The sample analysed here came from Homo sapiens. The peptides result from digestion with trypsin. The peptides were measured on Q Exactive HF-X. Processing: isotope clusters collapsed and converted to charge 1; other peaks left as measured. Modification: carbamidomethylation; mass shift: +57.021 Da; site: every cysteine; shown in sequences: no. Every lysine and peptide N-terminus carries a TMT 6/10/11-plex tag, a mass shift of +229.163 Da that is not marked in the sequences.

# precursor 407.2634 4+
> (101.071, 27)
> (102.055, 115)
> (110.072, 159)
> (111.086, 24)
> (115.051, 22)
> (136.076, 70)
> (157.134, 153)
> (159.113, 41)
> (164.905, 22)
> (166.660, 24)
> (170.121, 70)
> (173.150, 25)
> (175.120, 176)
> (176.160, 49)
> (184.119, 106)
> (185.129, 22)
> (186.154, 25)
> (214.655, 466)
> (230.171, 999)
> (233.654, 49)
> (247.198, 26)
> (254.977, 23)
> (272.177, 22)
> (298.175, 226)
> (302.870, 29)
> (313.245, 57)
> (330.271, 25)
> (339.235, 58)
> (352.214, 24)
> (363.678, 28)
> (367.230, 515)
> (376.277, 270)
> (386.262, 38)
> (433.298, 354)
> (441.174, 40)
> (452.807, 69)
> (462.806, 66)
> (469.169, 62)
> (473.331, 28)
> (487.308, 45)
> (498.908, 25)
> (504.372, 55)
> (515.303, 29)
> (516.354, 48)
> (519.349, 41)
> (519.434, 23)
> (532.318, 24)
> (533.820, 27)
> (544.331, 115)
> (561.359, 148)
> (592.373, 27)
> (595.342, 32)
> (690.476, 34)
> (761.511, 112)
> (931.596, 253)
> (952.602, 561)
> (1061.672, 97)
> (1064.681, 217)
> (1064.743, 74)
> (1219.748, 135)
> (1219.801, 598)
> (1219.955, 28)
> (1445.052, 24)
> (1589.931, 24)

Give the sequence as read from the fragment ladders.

The precursor m/z of 407.2634 at charge 4+ translates to a neutral mass of 1625.024 Da.

y ladder from the C-terminus, baseline water + proton = 19.018:
y1 376.277: +357.259 = K(+229.16)
y2 433.298: +57.021 = G
y3 561.359: +128.061 = Q
Last y -> MH+ (whole peptide): 1064.67 = an unresolved gap

In the b series, reading runs from the N-terminus and begins at a proton (1.007):
b1 367.230: +366.223 = H with the terminal +229.16
b3 595.342: +228.112 = maybe D + L/I, or E + V, or M + P; order not shown
b4 952.602: +357.260 = K(+229.16)

From b 952.602, y 561.359 and the neutral mass: 113.08 = L/I

Together the steps give H<gap 228.112>KLQGK, with each open stretch written as its mass. Each L may be isoleucine.

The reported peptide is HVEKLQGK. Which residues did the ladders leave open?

- VE: calculated 228.111, observed 228.112
Calculated mass 1625.023 Da; observed 1625.024 Da.

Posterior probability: 0.99
Interpreted peaks: 101.071 immonium Q, 102.055 immonium E, 110.072 immonium H, 184.119 b1^2, 230.171 intact tag, 233.654 b2^2, 298.175 b3^2, 339.235 a1, 367.230 b1, 376.277 y1, 433.298 y2, 516.354 y5^2, 544.331 y3-17, 561.359 y3, 595.342 b3, 952.602 b4